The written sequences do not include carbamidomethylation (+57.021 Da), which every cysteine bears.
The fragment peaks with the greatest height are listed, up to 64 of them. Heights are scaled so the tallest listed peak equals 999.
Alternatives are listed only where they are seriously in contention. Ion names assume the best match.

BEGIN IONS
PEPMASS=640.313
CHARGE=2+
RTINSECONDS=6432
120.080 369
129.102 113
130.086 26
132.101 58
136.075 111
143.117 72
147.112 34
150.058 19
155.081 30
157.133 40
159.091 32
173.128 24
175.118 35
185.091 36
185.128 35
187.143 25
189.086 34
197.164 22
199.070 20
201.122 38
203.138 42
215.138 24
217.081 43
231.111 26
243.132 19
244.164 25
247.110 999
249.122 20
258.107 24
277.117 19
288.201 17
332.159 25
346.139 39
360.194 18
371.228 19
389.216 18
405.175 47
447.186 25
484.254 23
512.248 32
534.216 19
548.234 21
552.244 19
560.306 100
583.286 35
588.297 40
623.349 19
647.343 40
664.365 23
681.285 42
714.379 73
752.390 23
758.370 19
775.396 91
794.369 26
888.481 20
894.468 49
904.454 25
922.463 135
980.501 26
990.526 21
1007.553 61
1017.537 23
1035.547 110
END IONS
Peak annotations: 132.101: y1 +L, 203.138: y2 +A, 560.306: y5 +PPY, 714.379: y7 +PG, 217.081: b2 +DT, 185.128: y2-18, 199.070: b2-18, 346.139: b3-18, 447.186: b4-18, 548.234: b5-18, 189.086: a2, 332.159: internal PYA, 512.248: internal PGPPY, 583.286: internal PGPPYA, 120.080: immonium F, 136.075: immonium Y
Proposed sequence: DTFTTPGPPYAL
Match confidence: highly likely
Mods: none | Molecular formula: C60H86N12O19 | Theoretical neutral mass: 1278.6132 Da | Explained intensity: 28% | Bonds covered: 5 of 11 | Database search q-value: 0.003 | Protein match: Titin (Ttn, A2ASS6) | Protein positions: 15968-15979 | Protein's organism: Mus musculus | Precursor neutral mass: 1278.611 Da

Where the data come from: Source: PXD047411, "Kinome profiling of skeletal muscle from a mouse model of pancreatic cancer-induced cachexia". The sample analysed here came from Mus musculus. Peptides were produced with trypsin as the protease. The peptide ions were fragmented by HCD; the mass spectrometer was Q Exactive HF.